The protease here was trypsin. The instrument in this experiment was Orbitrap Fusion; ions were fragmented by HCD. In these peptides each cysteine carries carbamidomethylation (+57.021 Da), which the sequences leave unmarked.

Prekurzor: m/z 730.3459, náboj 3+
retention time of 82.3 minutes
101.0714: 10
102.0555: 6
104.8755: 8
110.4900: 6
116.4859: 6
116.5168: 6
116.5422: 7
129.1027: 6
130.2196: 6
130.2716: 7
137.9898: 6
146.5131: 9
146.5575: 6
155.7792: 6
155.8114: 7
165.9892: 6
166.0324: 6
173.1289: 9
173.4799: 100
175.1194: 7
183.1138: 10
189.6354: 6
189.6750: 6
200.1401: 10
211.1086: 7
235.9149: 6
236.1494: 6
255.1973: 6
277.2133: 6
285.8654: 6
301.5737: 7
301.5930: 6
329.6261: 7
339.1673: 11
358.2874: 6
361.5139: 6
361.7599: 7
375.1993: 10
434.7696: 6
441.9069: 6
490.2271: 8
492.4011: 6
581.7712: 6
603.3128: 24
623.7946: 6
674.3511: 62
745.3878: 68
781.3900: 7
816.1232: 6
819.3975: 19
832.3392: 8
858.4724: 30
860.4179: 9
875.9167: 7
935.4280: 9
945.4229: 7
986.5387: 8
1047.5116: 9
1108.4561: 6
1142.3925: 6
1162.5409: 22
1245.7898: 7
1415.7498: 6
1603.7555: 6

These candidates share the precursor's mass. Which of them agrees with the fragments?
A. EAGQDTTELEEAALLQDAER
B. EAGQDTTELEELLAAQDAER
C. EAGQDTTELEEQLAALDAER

Option C. Matches among the b and y ions: 6 for A, 6 for B and 10 for C.

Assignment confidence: very strong, 99%
Assigned peaks:
175.1194	y1
375.1993	y3
490.2271	y4
603.3128	y5
674.3511	y6
745.3878	y7
858.4724	y8
986.5387	y9
832.3392	b8
945.4229	b9
102.0555	a1
101.0714	immonium Q